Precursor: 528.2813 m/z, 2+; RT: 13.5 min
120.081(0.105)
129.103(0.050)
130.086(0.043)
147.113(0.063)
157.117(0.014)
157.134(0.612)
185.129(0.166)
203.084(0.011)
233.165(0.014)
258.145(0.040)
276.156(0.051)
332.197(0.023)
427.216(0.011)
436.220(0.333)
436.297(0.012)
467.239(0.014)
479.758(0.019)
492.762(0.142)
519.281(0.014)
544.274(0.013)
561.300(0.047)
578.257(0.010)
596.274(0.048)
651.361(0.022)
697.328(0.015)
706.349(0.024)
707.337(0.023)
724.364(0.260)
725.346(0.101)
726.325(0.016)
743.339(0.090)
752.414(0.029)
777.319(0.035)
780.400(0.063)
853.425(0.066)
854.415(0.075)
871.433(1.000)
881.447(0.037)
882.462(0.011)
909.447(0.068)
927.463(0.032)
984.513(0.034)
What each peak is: 147.113 y1; 276.156 y2; 561.300 y4; 724.364 y5; 871.433 y6; 436.220 y6^2+; 984.513 y7; 492.762 y7^2+; 185.129 b2; 332.197 b3; 651.361 b5; 780.400 b6; 909.447 b7; 129.103 y1-H2O; 130.086 y1-NH3; 258.145 y2-H2O; 544.274 y4-NH3; 706.349 y5-H2O; 707.337 y5-NH3; 853.425 y6-H2O; 427.216 y6-H2O^2+; 157.134 a2; 752.414 a6; 519.281 p-H2O^2+; 467.239 internal-FYR; 578.257 internal-YREE; 120.081 imm F
Interpretation: AIFYREEK [0.99]
Mods: none | Theoretical neutral mass: 1054.5447 Da | Intensity explained: 86% | Backbone bonds with an ion: 7 of 7 | Species: Methanococcus maripaludis | Precursor neutral mass: 1054.548 Da

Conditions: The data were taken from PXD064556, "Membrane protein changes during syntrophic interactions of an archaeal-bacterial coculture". Species in the dataset: Nitratidesulfovibrio vulgaris str. Hildenborough and Methanococcus maripaludis S2. The study examines how membrane proteins change when the methanogenic archaeon Methanococcus maripaludis grows in syntrophic coculture with the bacterium Desulfovibrio vulgaris. Monocultures of each partner and cocultures were grown anaerobically in CCMA medium to stationary phase, in 5 biological replicates each, and analysed by label-free proteomics. Sample details: treatment: monoculture; material: whole cells; medium: CCMA medium, anaerobic, 37 °C; time: stationary phase. Cleavage enzyme: trypsin. Acquisition details: instrument Orbitrap Exploris 480, fragmentation HCD.